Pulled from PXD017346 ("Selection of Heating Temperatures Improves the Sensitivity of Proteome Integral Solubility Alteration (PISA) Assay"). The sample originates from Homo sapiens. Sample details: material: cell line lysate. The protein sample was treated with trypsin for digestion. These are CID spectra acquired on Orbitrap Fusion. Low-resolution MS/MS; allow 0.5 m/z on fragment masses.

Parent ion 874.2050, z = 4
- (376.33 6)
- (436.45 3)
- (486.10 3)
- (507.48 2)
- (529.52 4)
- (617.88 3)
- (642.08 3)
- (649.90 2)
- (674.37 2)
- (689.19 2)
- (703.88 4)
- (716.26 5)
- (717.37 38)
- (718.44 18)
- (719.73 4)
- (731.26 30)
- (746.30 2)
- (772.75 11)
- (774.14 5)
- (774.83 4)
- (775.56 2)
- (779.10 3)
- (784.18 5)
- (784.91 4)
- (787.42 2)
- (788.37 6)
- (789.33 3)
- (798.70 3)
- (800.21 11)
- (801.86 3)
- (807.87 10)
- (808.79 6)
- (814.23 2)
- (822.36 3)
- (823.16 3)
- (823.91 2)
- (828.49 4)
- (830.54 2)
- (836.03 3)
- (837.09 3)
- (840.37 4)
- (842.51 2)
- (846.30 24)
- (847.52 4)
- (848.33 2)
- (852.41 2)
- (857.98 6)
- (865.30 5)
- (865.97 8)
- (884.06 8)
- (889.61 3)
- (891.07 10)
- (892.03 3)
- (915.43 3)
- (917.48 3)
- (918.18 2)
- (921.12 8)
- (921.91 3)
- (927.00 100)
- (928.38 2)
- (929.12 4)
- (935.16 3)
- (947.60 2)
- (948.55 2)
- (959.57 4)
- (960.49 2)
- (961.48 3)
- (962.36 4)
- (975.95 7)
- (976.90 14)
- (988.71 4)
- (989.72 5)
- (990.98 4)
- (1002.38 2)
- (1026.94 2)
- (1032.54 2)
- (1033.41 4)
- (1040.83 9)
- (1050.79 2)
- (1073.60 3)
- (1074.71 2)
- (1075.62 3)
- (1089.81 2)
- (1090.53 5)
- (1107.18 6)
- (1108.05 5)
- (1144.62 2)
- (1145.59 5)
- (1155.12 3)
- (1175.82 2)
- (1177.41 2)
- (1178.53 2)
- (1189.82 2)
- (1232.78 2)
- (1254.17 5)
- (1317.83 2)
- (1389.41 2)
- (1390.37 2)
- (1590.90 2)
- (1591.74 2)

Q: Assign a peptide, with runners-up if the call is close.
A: {"(tmt)-DSEQVTVSLQNLGIHAGAYHANLEPEDK(tmt)": "99%"}

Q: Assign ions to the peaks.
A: 376.33 [y1]; 689.19 [b4]; 717.37 [y4]; 718.44 [y4 M+1]; 772.75 [b12++]; 788.37 [b5]; 789.33 [b5 M+1]; 807.87 [b21+++]; 828.49 [y5-H2O]; 846.30 [y5]; 891.07 [y14++]; 947.60 [y15++]; 959.57 [y6]; 960.49 [y6 M+1]; 961.48 [b16++]; 975.95 [y16++]; 1073.60 [y7]; 1074.71 [y7 M+1]; 1075.62 [b8]; 1107.18 [b19++]; 1144.62 [y8]; 1175.82 [b20++]

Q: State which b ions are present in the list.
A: b4, b5, b8, b12, b16, b19, b20 and b21.

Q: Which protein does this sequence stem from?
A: ATP-dependent DNA helicase Q1 (RECQL, P46063), residues 326 to 353.

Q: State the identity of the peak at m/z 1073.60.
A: m/z 1073.60 corresponds to y7, i.e. the last 7 residues (NLEPEDK), charge 1+.